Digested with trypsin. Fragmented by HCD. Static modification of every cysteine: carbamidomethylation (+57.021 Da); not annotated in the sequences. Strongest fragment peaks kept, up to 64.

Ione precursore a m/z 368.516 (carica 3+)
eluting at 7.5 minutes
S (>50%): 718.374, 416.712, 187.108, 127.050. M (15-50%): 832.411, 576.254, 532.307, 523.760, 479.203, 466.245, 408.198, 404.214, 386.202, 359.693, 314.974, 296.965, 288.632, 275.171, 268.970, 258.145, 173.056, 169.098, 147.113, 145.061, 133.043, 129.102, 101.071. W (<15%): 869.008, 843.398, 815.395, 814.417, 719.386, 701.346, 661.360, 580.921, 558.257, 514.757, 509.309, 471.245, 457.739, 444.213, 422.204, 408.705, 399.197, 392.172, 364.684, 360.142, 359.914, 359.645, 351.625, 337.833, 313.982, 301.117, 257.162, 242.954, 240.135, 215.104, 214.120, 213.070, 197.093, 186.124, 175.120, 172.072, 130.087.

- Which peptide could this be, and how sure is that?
  GDVNGEKEQK [high]

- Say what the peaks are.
  147.113 -> y1, 275.171 -> y2, 404.214 -> y3, 532.307 -> y4, 718.374 -> y6, 359.693 -> y6(2+), 832.411 -> y7, 416.712 -> y7(2+), 466.245 -> y8(2+), 523.760 -> y9(2+), 173.056 -> b2, 129.102 -> y1-H2O, 130.087 -> y1-NH3, 257.162 -> y2-H2O, 258.145 -> y2-NH3, 386.202 -> y3-H2O, 701.346 -> y6-NH3, 815.395 -> y7-NH3, 408.198 -> y7-NH3(2+), 514.757 -> y9-H2O(2+), 145.061 -> a2, 172.072 -> int. NG, 186.124 -> int. VN-CO, 187.108 -> int. DV-CO, 214.120 -> int. VN, 215.104 -> int. DV, 301.117 -> int. NGE, 101.071 -> imm. Q